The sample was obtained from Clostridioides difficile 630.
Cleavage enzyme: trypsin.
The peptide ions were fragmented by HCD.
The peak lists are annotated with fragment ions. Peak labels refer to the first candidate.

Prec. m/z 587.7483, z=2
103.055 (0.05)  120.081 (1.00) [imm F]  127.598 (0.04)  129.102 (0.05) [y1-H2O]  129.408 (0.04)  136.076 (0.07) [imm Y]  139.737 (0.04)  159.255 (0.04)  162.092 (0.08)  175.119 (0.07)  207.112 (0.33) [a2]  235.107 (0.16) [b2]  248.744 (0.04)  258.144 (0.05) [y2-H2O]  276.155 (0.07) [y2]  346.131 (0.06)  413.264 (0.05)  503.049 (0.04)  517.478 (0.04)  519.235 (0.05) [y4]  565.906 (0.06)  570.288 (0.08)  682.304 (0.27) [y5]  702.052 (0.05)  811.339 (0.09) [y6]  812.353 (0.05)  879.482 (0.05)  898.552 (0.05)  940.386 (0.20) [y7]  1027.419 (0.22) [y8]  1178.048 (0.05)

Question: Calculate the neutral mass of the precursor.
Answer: The neutral mass is 1173.482 Da, from (m/z − 1.00728) × 2.

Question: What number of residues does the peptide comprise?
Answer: Residue count: 9.

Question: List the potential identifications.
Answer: FSEEYQDEK
How sure: almost certain
Not ruled out: none close

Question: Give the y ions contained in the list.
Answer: y2, y4, y5, y6, y7 and y8.